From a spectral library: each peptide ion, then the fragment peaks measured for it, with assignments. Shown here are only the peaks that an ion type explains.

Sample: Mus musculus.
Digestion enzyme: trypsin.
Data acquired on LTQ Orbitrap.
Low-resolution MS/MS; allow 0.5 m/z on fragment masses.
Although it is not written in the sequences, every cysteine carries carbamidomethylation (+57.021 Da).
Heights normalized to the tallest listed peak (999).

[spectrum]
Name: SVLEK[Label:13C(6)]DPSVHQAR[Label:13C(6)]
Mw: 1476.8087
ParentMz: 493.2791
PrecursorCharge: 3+
Peak m/z|Abund|ion
400.75|999|y7++
517.29|35|y4
646.20|94|y11++
678.20|352|b6
679.27|54|b6 iso1
Chance of being right: 98%

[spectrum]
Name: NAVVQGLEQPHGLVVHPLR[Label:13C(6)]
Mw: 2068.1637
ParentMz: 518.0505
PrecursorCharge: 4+
Peak m/z|Abund|ion
186.16|26|b2
285.15|136|b3
384.13|26|b4
501.16|32|y13+++
562.93|352|y15+++
595.93|999|y16+++
627.58|36|y5
628.93|608|y17+++
779.28|80|y14++
843.70|30|y15++
Chance of being right: 99%

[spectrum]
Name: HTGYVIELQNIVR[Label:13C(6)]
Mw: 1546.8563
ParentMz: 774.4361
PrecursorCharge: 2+
Peak m/z|Abund|ion
507.40|23|y4
558.15|24|b5
635.50|28|y5
731.46|19|y6-NH3
748.43|64|y6
749.57|23|y6 iso1
765.54|999|prec-H2O++
877.40|76|y7
878.43|19|y7 iso1
990.55|109|y8
991.61|35|y8 iso1
1089.65|56|y9
1090.79|18|y9 iso1
1252.75|19|y10
1309.77|77|y11
1310.75|50|y11 iso1
Chance of being right: 99%

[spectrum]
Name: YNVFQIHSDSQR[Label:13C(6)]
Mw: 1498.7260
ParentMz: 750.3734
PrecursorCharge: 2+
Peak m/z|Abund|ion
278.14|137|b2
377.13|100|b3
396.27|277|y3
511.25|84|y4
562.15|182|y9++
598.18|483|y5
611.83|285|y10++
635.21|56|b5-NH3
652.24|91|b5
668.81|53|y11++
717.23|82|y6-H2O
735.18|999|y6
736.11|85|y6 iso1
737.41|77|a6
741.19|436|prec-H2O++
765.26|47|b6
848.28|467|y7
849.39|37|y7 iso1
874.31|56|a7
902.30|241|b7
958.35|50|y8-H2O
959.43|102|y8-NH3
976.23|279|y8
989.25|58|b8
1104.32|186|b9
1105.27|48|b9 iso1
1123.45|276|y9
1124.46|52|y9 iso1
1222.41|51|y10
Chance of being right: 99%

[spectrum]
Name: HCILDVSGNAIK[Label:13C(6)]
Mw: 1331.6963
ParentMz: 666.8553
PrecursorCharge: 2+
Peak m/z|Abund|ion
298.07|426|b2
393.19|267|b3-H2O
411.22|154|b3
534.26|280|b10++
595.44|313|y6
639.17|574|b5
657.64|889|prec-H2O++
694.27|468|y7
738.44|213|b6
809.25|434|y8
922.52|819|y9
1035.59|999|y10
1067.41|193|b10
1180.51|162|b11
1195.62|405|y11
Chance of being right: 99%